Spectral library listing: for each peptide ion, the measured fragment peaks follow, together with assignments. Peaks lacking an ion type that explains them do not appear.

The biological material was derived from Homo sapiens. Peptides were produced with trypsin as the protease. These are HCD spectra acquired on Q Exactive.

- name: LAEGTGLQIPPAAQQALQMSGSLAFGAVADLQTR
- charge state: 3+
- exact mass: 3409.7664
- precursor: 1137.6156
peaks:
[259.158, 123] (y4++)
[276.173, 115] (y2)
[404.231, 146] (y3)
[465.248, 117] (internal-PPAAQ)
[517.314, 372] (y4)
[593.311, 186] (internal-PPAAQQ)
[624.343, 135] (b7-H2O)
[632.344, 321] (y5)
[642.354, 138] (b7)
[703.381, 433] (y6)
[752.405, 249] (b8-H2O)
[770.414, 443] (b8)
[802.450, 360] (y7)
[855.509, 119] (a9)
[865.490, 544] (b9-H2O)
[873.489, 274] (y8)
[883.500, 999] (b9)
[930.511, 969] (y9)
[1077.580, 887] (y10)
[1123.575, 136] (y22-NH3++)
[1256.146, 129] (y25-NH3++)
[1261.705, 207] (y12)
[1348.732, 179] (y13)
[1405.772, 371] (y14)
Conf.: 0.99

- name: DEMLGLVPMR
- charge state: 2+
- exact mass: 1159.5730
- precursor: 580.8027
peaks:
[84.045, 57] (imm. E-H2O)
[86.097, 999] (imm. L/I)
[88.040, 75] (a1)
[102.056, 70] (imm. E)
[104.054, 124] (imm. M)
[175.120, 231] (y1)
[217.085, 112] (a2)
[245.080, 345] (b2)
[376.124, 99] (b3)
[403.218, 143] (y3)
[502.286, 107] (y4)
[615.360, 55] (y5)
[672.393, 370] (y6)
[785.473, 164] (y7)
[916.517, 82] (y8)
Conf.: 0.99

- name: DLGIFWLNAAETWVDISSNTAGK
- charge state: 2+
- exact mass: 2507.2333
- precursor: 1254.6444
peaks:
[201.122, 140] (a2)
[229.120, 188] (b2)
[275.176, 175] (y3)
[286.143, 834] (b3)
[318.184, 110] (internal-GIF)
[334.156, 299] (internal-FW)
[371.234, 254] (a4)
[376.224, 165] (y4)
[399.230, 492] (b4)
[447.244, 112] (internal-IFW)
[485.255, 114] (internal-WLNA)
[490.268, 145] (y5)
[504.263, 112] (internal-GIFW)
[518.303, 141] (a5)
[546.300, 326] (b5)
[577.306, 314] (y6)
[664.335, 999] (y7)
[714.370, 171] (b6-H2O)
[732.381, 518] (b6)
[777.416, 513] (y8)
[827.448, 120] (b7-H2O)
[845.461, 298] (b7)
[892.449, 958] (y9)
[991.518, 564] (y10)
[1013.508, 127] (b9-NH3)
[1030.547, 252] (b9)
[1101.565, 128] (b10)
[1177.602, 663] (y11)
[1278.653, 814] (y12)
[1389.697, 166] (y13-H2O)
[1407.669, 774] (y13)
[1646.759, 212] (y16-NH3)
[1759.849, 109] (y17-NH3)
Conf.: 0.99